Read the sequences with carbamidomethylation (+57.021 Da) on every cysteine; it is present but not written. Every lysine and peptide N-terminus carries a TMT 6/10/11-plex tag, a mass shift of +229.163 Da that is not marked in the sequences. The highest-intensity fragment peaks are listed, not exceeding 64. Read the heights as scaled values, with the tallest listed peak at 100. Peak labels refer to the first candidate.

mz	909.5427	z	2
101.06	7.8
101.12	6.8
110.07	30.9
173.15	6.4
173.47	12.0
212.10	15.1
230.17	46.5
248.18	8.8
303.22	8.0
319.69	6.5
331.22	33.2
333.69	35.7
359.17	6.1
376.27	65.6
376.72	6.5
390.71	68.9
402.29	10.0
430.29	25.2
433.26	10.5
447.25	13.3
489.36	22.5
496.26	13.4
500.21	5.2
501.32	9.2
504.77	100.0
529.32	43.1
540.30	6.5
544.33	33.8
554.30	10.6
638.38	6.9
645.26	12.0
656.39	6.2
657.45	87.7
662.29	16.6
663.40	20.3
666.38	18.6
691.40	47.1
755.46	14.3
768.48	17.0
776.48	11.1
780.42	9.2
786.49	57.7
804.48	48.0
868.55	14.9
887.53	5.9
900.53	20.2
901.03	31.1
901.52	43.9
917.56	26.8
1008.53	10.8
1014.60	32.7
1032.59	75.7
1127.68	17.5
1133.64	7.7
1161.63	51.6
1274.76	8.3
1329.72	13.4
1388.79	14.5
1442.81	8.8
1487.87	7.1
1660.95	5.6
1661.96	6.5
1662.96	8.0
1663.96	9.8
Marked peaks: 230.17 [intact tag], 303.22 [a1], 331.22 [b1], 376.27 [y1], 402.29 [a2], 430.29 [b2], 489.36 [y2], 544.33 [b3], 657.45 [y4], 663.40 [a4], 691.40 [b4], 768.48 [y5-H2O], 776.48 [a5], 786.49 [y5], 804.48 [b5], 900.53 [prec-H2O^2], 901.03 [prec-NH3^2], 901.52 [y6], 917.56 [b6], 1014.60 [y7], 1032.59 [b7], 1127.68 [y8], 1133.64 [a8], 1161.63 [b8], 1274.76 [y9], 1329.72 [b10], 1388.79 [y10], 1442.81 [b11], 1487.87 [y11]
Suggested sequence: TVNFLLDEPAIK - 99%
Mods: only the fixed ones; Formula: C79[13C]8H142N16[15N]2O23; Error: +0.2 ppm; Share of listed intensity explained: 61%; Bond coverage: 10 of 11; Source protein: methylmalonate-semialdehyde dehydrogenase (CoA acylating) (CTHT_0053600, G0SBH5); Precursor neutral mass: 1817.071 Da

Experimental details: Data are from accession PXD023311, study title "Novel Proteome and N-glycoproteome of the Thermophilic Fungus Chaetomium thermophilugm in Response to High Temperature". Species of origin: Thermochaetoides thermophila. Conditions of this sample: strain: CGMCC 3.17990; material: mycelium; medium: CCM medium; time: 3 days growth; temperature: 30, 50 and 55 °C mixed in one TMT set; fraction: 7. Proteins were cut into peptides with trypsin. Fragmentation: HCD; instrument: Q Exactive Plus.